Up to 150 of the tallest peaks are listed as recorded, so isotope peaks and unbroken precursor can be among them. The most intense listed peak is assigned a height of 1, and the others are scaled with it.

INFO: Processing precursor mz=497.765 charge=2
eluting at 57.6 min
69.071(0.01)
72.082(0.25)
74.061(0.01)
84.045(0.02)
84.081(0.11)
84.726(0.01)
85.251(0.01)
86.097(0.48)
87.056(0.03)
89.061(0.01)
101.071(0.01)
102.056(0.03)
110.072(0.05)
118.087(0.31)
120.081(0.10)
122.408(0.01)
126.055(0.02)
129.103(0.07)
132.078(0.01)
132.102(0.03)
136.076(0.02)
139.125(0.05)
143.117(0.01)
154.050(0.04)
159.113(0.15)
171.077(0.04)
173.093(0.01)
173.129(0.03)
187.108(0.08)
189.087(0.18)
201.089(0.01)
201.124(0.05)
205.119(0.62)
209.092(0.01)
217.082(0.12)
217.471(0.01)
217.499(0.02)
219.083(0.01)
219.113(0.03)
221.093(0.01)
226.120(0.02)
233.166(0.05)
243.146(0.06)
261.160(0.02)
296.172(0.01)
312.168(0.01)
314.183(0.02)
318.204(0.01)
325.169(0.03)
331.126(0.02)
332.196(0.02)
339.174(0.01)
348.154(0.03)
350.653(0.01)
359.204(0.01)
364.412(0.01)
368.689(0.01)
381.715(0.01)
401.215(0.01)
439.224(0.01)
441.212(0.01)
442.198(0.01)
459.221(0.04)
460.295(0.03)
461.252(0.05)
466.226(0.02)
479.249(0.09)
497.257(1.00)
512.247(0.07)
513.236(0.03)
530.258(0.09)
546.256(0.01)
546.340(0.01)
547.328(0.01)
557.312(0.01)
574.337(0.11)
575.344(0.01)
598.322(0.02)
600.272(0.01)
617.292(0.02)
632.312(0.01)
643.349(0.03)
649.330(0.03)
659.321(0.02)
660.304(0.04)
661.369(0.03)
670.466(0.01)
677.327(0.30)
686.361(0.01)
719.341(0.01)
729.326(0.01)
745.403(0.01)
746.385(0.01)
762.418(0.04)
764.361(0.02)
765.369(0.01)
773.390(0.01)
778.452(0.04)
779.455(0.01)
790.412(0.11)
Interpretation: SENKAFISV [0.99]
Mods: none
Formula: C44H71N11O15
Calculated monoisotopic mass: 993.5131 Da
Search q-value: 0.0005
Precursor neutral mass: 993.515 Da
Annotated peaks:
205.119 y_2
86.097 immonium L/I
118.087 y_1
677.327 b_6
72.082 immonium V
189.087 a_2
217.082 b_2
790.412 b_7
84.081 immonium K-17
120.081 immonium F
530.258 b_5
187.108 y_2-18
512.247 b_5-18
243.146 int. NK
461.252 int. NKAF
233.166 int. FI-28
201.124 int. IS
459.221 b_4
778.452 y_7
660.304 b_6-17
762.418 a_7
87.056 immonium N
173.129 int. IS-28
649.330 a_6
219.113 int. AF
102.056 immonium E
460.295 int. KAFI
513.236 b_5-17
261.160 int. FI
84.045 immonium E-18
314.183 int. NKA
659.321 b_6-18
331.126 b_3
332.196 int. AFI
773.390 b_7-17
441.212 b_4-18
318.204 y_3
439.224 b_8^2
779.455 y_7+i
442.198 b_4-17

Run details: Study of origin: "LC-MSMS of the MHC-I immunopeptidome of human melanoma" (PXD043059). This sample is of Homo sapiens origin. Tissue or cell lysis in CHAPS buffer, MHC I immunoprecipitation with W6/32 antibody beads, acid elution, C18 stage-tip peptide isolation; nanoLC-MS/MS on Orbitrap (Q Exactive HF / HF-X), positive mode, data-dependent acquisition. Recorded for this sample: extract: MHC class I immunoprecipitated peptides. The peptides went into the measurement without being digested by a protease.